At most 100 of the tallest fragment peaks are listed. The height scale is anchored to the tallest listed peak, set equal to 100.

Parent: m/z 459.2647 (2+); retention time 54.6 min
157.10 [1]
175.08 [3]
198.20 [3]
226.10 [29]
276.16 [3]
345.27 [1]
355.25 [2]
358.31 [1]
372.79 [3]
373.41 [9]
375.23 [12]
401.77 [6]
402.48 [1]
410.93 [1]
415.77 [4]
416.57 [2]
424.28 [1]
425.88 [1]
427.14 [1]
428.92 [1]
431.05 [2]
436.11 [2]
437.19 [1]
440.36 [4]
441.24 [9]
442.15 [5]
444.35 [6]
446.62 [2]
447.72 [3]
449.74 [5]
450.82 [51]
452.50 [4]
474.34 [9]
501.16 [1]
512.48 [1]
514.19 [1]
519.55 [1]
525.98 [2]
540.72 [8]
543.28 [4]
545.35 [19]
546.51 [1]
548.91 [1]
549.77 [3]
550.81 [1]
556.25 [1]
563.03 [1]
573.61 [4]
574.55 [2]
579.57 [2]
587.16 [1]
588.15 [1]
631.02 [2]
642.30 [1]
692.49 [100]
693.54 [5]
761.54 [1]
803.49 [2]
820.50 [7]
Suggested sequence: PQFAVVTR
Probability correct: 0.99
Also possible: none in contention
Chemical formula: C42H68N12O11 | Error: +2.0 ppm | Intensity explained: 55% | Cleavage: one end was not made by the enzyme | Order not fixed by the main ion series: none
Fragment matches:
175.08 → y(1)
276.16 → y(2)
375.23 → y(3)
474.34 → y(4)
545.35 → y(5)
692.49 → y(6)
820.50 → y(7)
226.10 → b(2)
444.35 → b(4)
543.28 → b(5)
198.20 → a(2)
546.51 → y(5) M+1
693.54 → y(6) M+1

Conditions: Taxonomy: Magallana gigas. Recorded for this sample: material: gill mitochondria. Proteins were proteolysed with trypsin. Fragmentation was carried out by CID. Fragment tolerance: 0.5 m/z.